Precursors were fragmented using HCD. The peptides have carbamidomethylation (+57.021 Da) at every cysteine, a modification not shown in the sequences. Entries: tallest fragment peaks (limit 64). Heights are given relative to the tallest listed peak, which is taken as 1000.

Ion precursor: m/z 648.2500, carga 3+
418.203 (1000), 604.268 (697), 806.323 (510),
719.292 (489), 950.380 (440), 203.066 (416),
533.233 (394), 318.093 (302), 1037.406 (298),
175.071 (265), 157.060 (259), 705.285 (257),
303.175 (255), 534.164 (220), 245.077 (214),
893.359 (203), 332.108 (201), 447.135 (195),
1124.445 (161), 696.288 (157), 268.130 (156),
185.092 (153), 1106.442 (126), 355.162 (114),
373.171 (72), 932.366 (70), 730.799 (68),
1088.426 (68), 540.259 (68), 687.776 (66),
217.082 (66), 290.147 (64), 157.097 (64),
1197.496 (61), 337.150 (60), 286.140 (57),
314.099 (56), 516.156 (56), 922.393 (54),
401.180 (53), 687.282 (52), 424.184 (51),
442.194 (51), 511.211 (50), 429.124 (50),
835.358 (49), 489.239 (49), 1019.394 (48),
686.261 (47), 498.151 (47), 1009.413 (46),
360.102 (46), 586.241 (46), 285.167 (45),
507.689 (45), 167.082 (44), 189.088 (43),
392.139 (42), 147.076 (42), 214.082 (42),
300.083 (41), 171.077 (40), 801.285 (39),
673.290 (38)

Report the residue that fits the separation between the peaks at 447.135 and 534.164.
The gap equals 87.029 and corresponds to serine (S), which has a residue mass of 87.032.

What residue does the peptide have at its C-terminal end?
Aspartate [D].

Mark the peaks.
290.15 y_2 +RD; 418.20 y_3 +Q; 533.23 y_4 +D; 604.27 y_5 +A; 719.29 y_6 +D; 806.32 y_7 +S; 893.36 y_8 +S; 950.38 y_9 +G; 1037.41 y_10 +S; 1124.45 y_11 +S; 705.29 y_14(2+) +PST; 203.07 b_2 +SD; 318.09 b_3 +D; 447.14 b_4 +E; 534.16 b_5 +S; 401.18 y_3-17; 932.37 y_9-18; 1019.39 y_10-18; 1106.44 y_11-18; 696.29 y_14-18(2+); 300.08 b_3-18; 429.12 b_4-18; 516.16 b_5-18; 801.29 b_8-18; 175.07 a_2; 157.10 internal SP-28; 167.08 internal SP-18; 171.08 internal ST-18; 185.09 internal SP; 189.09 internal ST; 217.08 internal ES; 245.08 internal DE; 268.13 internal PST-18; 285.17 internal QR; 286.14 internal PST; 314.10 internal DES-18; 332.11 internal DES; 360.10 internal DDE; 373.17 internal SPST

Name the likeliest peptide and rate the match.
SDDESPSTSSGSSDADQRD (near certain, 99%)

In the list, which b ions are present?
b2, b3, b4 and b5.

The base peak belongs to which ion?
What appears at m/z 418.203 is y_3, namely the last 3 residues (QRD), charge 1+.

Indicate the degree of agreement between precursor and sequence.
Error -1.3 ppm vs. calculated m/z 648.2509.

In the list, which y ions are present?
y2, y3, y4, y5, y6, y7, y8, y9, y10, y11 and y14.